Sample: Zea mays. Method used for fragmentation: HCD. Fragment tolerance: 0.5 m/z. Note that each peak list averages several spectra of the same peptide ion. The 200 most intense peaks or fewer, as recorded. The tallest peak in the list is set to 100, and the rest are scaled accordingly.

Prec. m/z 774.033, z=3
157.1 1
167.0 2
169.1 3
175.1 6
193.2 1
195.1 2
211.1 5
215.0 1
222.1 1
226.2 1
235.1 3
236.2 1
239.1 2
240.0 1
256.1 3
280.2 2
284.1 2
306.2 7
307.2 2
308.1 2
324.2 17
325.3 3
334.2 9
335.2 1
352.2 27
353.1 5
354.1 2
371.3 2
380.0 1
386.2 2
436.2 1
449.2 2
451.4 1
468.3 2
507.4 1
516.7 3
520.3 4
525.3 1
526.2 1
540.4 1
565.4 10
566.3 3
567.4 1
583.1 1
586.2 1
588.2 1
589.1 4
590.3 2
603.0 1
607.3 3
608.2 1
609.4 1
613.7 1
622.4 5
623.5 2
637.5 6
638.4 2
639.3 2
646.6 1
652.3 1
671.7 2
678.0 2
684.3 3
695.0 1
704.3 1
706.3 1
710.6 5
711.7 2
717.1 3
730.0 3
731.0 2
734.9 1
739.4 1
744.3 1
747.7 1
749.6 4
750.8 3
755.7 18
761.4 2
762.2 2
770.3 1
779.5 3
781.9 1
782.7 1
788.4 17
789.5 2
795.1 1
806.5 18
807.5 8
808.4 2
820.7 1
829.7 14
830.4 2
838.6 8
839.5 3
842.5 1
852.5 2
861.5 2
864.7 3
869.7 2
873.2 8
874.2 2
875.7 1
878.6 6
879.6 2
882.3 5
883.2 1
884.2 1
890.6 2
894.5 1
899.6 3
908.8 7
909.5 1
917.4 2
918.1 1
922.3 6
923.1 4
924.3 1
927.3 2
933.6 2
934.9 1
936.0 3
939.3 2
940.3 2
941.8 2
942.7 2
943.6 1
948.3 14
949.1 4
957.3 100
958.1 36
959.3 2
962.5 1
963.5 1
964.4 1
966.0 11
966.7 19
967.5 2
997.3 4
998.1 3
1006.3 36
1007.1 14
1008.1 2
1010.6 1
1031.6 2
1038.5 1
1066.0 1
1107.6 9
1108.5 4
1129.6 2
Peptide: ATHPASPTAGAGGDRS[Phospho]PSGPPPVR (confidence 0.80); else ATHPASPTAGAGGDRSPS[Phospho]GPPPVR (confidence 0.10)
The site of the modification is ambiguous.
What each peak is, assuming the first: 175.1 y1; 565.4 y5 or b6; 622.4 y6; 623.5 y6 13C; 779.5 y16^2; 788.4 y8-H2O; 789.5 y8-H2O 13C; 806.5 y8 or b17^2; 957.3 y20^2 or y21-H3PO4^2; 966.7 b21-H2O^2; 1006.3 y21^2; 1031.6 y10-H3PO4; 1129.6 y10